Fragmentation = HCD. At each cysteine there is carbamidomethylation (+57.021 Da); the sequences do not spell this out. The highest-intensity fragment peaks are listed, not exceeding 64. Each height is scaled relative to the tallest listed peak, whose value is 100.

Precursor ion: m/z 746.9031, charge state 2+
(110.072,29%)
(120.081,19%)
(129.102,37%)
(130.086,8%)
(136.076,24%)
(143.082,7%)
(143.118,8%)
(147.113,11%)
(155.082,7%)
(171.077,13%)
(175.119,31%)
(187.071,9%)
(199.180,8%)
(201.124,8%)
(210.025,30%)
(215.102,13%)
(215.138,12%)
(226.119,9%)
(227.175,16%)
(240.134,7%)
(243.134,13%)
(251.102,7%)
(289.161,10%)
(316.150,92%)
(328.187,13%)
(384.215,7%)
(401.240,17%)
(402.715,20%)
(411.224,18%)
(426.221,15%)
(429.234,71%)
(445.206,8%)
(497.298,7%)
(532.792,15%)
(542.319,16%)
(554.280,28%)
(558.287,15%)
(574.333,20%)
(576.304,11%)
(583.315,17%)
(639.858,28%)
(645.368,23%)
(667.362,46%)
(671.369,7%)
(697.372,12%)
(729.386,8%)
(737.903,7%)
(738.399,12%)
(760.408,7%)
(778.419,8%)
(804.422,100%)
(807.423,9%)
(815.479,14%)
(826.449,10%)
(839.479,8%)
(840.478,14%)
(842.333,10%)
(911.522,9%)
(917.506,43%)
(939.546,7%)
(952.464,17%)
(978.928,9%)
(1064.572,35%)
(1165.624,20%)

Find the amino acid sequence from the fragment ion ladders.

The precursor at m/z 746.9031 with charge 2+ has a neutral mass of 1491.792 Da.

Reading the y ions from the C-terminus, with water plus a proton (19.018) as the start:
y1 175.119: +156.101 = R
y2 289.161: +114.042 = N
y3 426.221: +137.060 = H
y4 554.280: +128.059 = Q
y5 667.362: +113.082 = L/I
y6 804.422: +137.060 = H
y7 917.506: +113.084 = L/I
y8 1064.572: +147.066 = F
y9 1165.624: +101.052 = T
Last y -> MH+ (whole peptide): 327.17 = an unresolved gap

In the b series, reading runs from the N-terminus and begins at a proton (1.007):
b2 215.102: +214.095 = tentatively D + V, order unknown
b3 328.187: +113.085 = L/I
b4 429.234: +101.047 = T
b5 576.304: +147.070 = F
b7 826.449: +250.145 = tentatively H + L/I, order unknown

These steps get as far as <gap 214.095>LTFLHLQHNR, leaving the gaps open. I and L are not distinguished.

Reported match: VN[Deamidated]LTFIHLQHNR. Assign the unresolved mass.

VN[Deamidated] weighs 214.095, for the gap of 214.095.
The peptide's calculated mass is 1491.795 Da.

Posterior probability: 99%
Peak identities:
110.07 H immonium
120.08 F immonium
175.12 y1
215.10 b2
215.14 int. LT
289.16 y2
328.19 b3
401.24 a4
402.72 y6(2+)
411.22 b4-H2O
426.22 y3
429.23 b4
532.79 y8(2+)
554.28 y4
576.30 b5
583.32 y9(2+)
639.86 y10(2+)
667.36 y5
697.37 y11(2+)
737.90 precursor-H2O(2+)
738.40 precursor-NH3(2+)
804.42 y6
826.45 b7
917.51 y7
1064.57 y8
1165.62 y9